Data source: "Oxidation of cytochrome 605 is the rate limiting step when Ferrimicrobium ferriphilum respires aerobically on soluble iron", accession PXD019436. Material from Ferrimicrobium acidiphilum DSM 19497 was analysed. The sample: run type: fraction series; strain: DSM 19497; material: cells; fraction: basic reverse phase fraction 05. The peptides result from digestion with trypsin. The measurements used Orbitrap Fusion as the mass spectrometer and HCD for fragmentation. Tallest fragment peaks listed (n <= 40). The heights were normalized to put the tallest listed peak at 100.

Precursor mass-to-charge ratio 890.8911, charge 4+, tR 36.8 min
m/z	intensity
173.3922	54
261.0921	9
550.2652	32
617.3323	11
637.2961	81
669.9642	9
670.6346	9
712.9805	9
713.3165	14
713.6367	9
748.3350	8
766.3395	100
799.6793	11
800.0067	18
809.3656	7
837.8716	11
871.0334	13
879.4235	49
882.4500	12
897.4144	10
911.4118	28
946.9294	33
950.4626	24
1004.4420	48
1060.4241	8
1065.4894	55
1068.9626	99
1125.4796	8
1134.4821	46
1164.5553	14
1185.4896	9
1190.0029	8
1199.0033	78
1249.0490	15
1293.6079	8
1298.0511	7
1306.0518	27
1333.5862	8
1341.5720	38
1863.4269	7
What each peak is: 550.2652 y4, 637.2961 y5 +S, 766.3395 y6 +E, 879.4235 y7 +I, 950.4626 y8 +A, 1065.4894 y9 +D, 1164.5553 y10 +V, 1293.6079 y11 +E, 809.3656 b16^2+, 837.8716 b17^2+ +G, 911.4118 b18^2+ +F, 946.9294 b19^2+ +A, 1004.4420 b20^2+ +D, 669.9642 b20^3+, 1068.9626 b21^2+ +E, 712.9805 b21^3+, 1134.4821 b22^2+ +M, 1199.0033 b23^2+ +E, 799.6793 b23^3+, 1306.0518 b25^2+ +VD, 871.0334 b25^3+, 1341.5720 b26^2+ +A, 748.3350 y6-H2O, 1125.4796 b22-H2O^2+, 1190.0029 b23-H2O^2+, 261.0921 internal-EM, 713.3165 b21^3+ iso1, 800.0067 b23^3+ iso1
Assignment: LGDVGVDHIDHGEASDGFADEMEVDAIESPYDR
Chance of being right: 90%
Calculated mass: 3559.5322 Da; Precursor error: +0.9 ppm; Cleavages seen: 14 of 32; Precursor neutral mass: 3559.535 Da